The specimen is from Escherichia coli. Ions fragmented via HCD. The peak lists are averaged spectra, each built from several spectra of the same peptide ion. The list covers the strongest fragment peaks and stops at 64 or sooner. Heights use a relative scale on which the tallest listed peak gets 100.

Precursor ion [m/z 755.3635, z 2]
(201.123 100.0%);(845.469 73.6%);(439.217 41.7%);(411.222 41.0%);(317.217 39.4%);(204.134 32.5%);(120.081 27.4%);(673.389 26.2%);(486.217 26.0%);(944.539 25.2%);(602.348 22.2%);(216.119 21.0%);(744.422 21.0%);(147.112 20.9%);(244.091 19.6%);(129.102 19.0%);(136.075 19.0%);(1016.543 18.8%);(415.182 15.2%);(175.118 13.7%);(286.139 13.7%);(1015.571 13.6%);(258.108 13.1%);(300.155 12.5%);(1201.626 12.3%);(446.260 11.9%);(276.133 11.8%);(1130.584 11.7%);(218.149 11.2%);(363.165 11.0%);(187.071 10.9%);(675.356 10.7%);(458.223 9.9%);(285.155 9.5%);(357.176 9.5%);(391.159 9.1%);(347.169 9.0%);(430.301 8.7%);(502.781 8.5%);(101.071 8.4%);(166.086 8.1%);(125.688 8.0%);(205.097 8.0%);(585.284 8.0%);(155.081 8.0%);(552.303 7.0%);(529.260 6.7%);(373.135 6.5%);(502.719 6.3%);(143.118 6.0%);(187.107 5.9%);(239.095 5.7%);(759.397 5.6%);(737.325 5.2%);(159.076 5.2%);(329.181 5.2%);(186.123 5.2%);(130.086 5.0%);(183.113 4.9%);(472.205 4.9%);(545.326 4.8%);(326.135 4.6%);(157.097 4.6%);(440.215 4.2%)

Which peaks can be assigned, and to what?
147.112 y1 +K; 218.149 y2 +A; 317.217 y3 +V; 446.260 y4 +E; 545.326 y5 +V; 602.348 y6 +G; 673.389 y7 +A; 744.422 y8 +A; 845.469 y9 +T; 944.539 y10 +V; 1015.571 y11 +A; 300.155 b3 +DIA; 129.102 y1-H2O; 130.086 y1-NH3; 201.123 a2; 286.139 internal-GVE; 357.176 internal-AGVE

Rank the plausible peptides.
DIAD[Phospho]AVTAAGVEVAK [0.99]

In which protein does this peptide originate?
Large ribosomal subunit protein bL9 (rplI, P0A7R1), residues 98 to 112.

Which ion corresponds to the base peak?
m/z 201.123: a2, the first 2 residues (DI), charge 1+, minus CO.

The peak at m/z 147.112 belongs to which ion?
The identity of the m/z 147.112 peak is y1: the last residue (K), charge 1+.